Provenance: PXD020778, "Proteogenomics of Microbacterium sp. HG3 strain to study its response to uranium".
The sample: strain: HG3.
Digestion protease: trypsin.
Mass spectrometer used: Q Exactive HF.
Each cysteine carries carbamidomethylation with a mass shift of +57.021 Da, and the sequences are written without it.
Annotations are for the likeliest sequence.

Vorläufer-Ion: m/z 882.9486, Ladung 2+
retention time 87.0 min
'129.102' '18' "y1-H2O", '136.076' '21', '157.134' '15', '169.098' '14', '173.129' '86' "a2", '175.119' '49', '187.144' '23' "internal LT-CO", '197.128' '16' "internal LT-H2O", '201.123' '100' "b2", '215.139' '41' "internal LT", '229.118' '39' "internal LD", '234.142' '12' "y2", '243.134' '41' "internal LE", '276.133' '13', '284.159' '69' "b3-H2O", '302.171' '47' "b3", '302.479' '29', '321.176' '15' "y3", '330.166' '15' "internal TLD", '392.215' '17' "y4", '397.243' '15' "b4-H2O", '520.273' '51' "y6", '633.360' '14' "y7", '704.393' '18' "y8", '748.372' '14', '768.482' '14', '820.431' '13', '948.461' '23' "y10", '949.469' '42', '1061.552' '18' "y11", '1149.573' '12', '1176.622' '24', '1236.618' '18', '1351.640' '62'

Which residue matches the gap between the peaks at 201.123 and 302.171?
gap=101.048; residue=threonine (T); residue mass=101.048

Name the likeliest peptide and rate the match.
SLTLDSSLEDAIGAASSK
Confidence: 0.99

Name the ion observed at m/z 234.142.
The ion at m/z 234.142 is y2, corresponding to the last 2 residues (SK), charge 1+.

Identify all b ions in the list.
b2 and b3.

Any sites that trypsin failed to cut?
Missed cleavages: none.